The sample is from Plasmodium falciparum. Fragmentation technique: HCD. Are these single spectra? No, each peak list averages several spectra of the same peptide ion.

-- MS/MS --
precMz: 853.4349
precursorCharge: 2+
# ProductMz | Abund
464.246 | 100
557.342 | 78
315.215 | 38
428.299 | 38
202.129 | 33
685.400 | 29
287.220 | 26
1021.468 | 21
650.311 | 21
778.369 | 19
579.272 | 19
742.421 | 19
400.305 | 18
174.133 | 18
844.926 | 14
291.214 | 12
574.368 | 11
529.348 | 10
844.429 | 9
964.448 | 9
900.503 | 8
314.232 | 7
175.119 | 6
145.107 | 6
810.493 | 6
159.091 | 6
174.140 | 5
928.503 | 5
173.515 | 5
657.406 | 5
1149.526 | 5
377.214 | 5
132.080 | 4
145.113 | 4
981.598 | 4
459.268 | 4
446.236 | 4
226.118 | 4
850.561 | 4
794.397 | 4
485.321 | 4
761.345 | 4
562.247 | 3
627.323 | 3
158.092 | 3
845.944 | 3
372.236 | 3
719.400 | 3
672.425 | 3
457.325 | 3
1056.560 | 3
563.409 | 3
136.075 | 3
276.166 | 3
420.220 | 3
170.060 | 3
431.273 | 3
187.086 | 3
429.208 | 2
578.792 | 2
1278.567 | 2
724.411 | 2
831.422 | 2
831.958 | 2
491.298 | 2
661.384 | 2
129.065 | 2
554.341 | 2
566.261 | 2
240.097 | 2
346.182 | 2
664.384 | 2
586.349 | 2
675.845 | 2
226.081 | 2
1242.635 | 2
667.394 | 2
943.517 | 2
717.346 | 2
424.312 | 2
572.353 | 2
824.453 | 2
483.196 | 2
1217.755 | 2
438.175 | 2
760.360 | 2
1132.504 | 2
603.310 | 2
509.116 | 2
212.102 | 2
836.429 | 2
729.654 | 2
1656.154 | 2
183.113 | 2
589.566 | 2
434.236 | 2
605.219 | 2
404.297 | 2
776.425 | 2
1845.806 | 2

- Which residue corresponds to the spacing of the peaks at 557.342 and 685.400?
  The observed gap, 128.058, agrees with the residue mass of glutamine (Q), 128.059.

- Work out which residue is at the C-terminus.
  R, that is, arginine.

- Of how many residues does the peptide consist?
  It has 14 residues.

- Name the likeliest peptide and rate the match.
  [iTRAQ4plex]-GILEQGWQADSTTR, very strong

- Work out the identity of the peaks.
  m/z 145.107: intact tag
m/z 158.092: y1-NH3
m/z 159.091: immonium W
m/z 175.119: y1
m/z 202.129: b1
m/z 276.166: y2
m/z 287.220: a2
m/z 315.215: b2
m/z 377.214: y3
m/z 400.305: a3
m/z 428.299: b3
m/z 446.236: y4-H2O
m/z 464.246: y4
m/z 529.348: a4
m/z 557.342: b4
m/z 562.247: y5-NH3
m/z 566.261: y10-H2O^2
m/z 579.272: y5
m/z 650.311: y6
m/z 657.406: a5
m/z 667.394: b5-H2O
m/z 685.400: b5
m/z 724.411: b6-H2O
m/z 742.421: b6
m/z 760.360: y7-H2O
m/z 761.345: y7-NH3
m/z 778.369: y7
m/z 844.429: prec-H2O^2
m/z 844.926: prec-NH3^2
m/z 900.503: a7
m/z 928.503: b7
m/z 964.448: y8
m/z 1021.468: y9
m/z 1056.560: b8
m/z 1132.504: y10-NH3
m/z 1149.526: y10
m/z 1278.567: y11

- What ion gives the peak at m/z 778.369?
  The m/z 778.369 peak is y7, meaning the last 7 residues (QADSTTR), charge 1+.